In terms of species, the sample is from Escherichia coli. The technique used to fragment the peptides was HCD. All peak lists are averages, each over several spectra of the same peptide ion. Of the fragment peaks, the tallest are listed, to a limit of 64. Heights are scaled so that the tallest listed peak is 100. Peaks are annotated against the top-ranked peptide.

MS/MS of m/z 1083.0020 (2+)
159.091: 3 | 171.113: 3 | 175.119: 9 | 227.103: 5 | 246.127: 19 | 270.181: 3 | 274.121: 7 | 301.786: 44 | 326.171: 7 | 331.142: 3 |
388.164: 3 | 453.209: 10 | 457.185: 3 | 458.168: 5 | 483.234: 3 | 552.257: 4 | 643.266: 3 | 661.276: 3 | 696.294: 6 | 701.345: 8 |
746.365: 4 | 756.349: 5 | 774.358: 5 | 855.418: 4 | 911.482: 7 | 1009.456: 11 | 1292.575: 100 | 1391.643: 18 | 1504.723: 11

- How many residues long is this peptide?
  Residue count: 20.

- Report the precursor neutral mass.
  By the relation M = (m/z − 1.00728) × 2, M is 2163.989 Da.

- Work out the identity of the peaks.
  [(175.12, "y1"), (453.21, "y3"), (696.29, "y6"), (1009.46, "y9"), (1292.58, "y12"), (1391.64, "y13"), (1504.72, "y14"), (274.12, "b2"), (331.14, "b3"), (388.16, "b4"), (661.28, "b6"), (774.36, "b7"), (457.19, "b5-H2O"), (643.27, "b6-H2O"), (756.35, "b7-H2O"), (855.42, "b8-H2O"), (246.13, "a2"), (746.37, "a7"), (171.11, "IG internal"), (159.09, "Imm-W")]

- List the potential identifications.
  C[Carbamidomethyl]IGGSWLVPADALEAGDYDR
Confidence: 0.99